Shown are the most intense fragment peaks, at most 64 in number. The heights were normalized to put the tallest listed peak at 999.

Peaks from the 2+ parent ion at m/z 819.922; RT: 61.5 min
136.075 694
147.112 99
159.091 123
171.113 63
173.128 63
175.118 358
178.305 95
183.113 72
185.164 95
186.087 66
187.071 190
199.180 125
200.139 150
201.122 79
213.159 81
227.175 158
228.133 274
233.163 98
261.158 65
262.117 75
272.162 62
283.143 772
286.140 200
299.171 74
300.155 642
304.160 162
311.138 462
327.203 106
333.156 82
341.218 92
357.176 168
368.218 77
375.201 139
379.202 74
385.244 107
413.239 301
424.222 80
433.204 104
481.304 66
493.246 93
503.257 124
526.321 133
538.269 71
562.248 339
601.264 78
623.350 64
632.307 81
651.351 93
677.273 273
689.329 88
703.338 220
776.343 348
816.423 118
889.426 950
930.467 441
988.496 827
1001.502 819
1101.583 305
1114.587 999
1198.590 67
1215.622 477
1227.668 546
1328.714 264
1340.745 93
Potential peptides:
#1 YFLNLVLVDEEER 0.99
Modified residues: none; Elemental formula: C75H115N17O24; Calculated monoisotopic mass: 1637.8301 Da; Intensity explained: 53%; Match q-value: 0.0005; Residues whose order the peaks leave open: Y1-F2
Labelled peaks: 136.075 is Imm-Y; 175.118 is y_1+; 185.164 is internal-LV-CO; 200.139 is internal-LN-CO; 213.159 is internal-LV; 228.133 is internal-LN; 233.163 is internal-FL-CO; 261.158 is internal-FL; 283.143 is a_2+; 304.160 is y_2+; 311.138 is b_2+; 327.203 is internal-NLV; 341.218 is internal-LNL; 375.201 is internal-FLN; 424.222 is b_3+; 433.204 is y_3+; 538.269 is b_4+; 562.248 is y_4+; 651.351 is b_5+; 677.273 is y_5+; 776.343 is y_6+; 889.426 is y_7+; 988.496 is y_8+; 1101.583 is y_9+; 1198.590 is y_10-NH3+; 1215.622 is y_10+; 1328.714 is y_11+

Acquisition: Experimental condition: organism: Meandrina meandrites; material: coral nubbin (tissue with skeleton). Peptides were generated by digestion with trypsin. Measurements were performed with Orbitrap Fusion Lumos as the instrument.